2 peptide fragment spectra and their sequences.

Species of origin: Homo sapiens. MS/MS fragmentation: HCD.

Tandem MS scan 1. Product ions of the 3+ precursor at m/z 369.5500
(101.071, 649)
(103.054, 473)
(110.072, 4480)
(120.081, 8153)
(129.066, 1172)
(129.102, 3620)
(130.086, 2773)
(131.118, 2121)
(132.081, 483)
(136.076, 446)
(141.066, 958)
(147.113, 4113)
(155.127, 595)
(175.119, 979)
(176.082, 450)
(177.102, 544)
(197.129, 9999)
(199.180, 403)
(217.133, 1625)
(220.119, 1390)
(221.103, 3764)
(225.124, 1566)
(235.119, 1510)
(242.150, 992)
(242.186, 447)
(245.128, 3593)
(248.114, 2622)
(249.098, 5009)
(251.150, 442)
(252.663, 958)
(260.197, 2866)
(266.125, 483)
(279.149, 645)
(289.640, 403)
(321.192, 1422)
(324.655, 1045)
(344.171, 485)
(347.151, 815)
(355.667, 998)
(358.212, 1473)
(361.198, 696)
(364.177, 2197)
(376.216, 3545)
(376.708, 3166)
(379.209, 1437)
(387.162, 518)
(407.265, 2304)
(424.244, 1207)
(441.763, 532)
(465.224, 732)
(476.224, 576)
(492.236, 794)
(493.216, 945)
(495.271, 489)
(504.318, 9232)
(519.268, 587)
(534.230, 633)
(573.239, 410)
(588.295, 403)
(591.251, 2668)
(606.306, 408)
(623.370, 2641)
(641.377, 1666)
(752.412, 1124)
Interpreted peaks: a2 (197.129); y4 (504.318); imm F (120.081); imm H (110.072); y1 (147.113); y1-H2O (129.102); PF internal (245.128); y6-NH3 2+ (376.708); y2 (260.197); y1-NH3 (130.086); y3 (407.265); y5 (641.377); PF-CO internal (217.133); b2 (225.124); HP internal (235.119); PFI internal (358.212); LQH internal (379.209); y5 2+ (321.192); y6-NH3 (752.412); LQ internal (242.150); y4 2+ (252.663); imm Q (101.071); y7 2+ (441.763); HPFI internal (495.271); QH internal (266.125); y2-H2O (242.186)
Leading candidate: [Gln->pyro-Glu]-QLLQHPFIK [0.99]
PTMs: cyclisation to pyroglutamate on the N-terminus
Calculated mass: 1105.6284 Da

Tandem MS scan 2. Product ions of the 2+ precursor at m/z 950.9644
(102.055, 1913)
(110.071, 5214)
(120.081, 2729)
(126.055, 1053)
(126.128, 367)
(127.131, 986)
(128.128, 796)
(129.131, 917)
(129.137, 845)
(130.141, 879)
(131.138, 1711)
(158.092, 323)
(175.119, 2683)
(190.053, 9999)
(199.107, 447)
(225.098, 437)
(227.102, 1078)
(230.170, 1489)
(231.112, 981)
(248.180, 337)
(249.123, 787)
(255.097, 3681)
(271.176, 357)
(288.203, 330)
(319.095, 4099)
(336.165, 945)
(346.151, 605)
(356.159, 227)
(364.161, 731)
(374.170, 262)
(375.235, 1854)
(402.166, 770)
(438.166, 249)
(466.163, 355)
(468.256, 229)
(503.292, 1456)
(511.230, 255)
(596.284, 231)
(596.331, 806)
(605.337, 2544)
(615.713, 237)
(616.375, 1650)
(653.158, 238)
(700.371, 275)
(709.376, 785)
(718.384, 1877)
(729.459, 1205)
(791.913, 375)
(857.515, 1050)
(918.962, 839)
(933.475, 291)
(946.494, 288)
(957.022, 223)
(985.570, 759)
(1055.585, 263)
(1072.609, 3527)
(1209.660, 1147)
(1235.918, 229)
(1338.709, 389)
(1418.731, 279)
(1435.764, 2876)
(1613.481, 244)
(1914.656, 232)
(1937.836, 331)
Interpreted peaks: b1 (190.053); imm H (110.071); b2 (319.095); b2-CH4SO (255.097); y9 (1072.609); y12 (1435.764); imm F (120.081); y1 (175.119); y10 2+ (605.337); imm E (102.055); y12 2+ (718.384); y3 (375.235); y5 (616.375); y4 (503.292); y6 (729.459); y10 (1209.660); PE internal (227.102); y7 (857.515); precursor-CH4SO 2+ (918.962); y10-H2O 2+ (596.331); y12-H2O 2+ (709.376); b3-CH4SO (402.166); y8 (985.570); PEH internal (364.161); PEH-H2O internal (346.151); PE-CO internal (199.107); HS internal (225.098); y11 (1338.709); y13 2+ (791.913); y2-NH3 (271.176); b3 (466.163); y2 (288.203); y1-NH3 (158.092); y12-NH3 (1418.731); y9-NH3 (1055.585); EFP internal (374.170); FPEH internal (511.230); a3 (438.166); EFP-H2O internal (356.159)
Leading candidate: [Acetyl]-M[Oxidation]EFPEHSQQLLQSLR [0.99]
PTMs: acetylation on the N-terminus and oxidation on M1
Calculated mass: 1899.9149 Da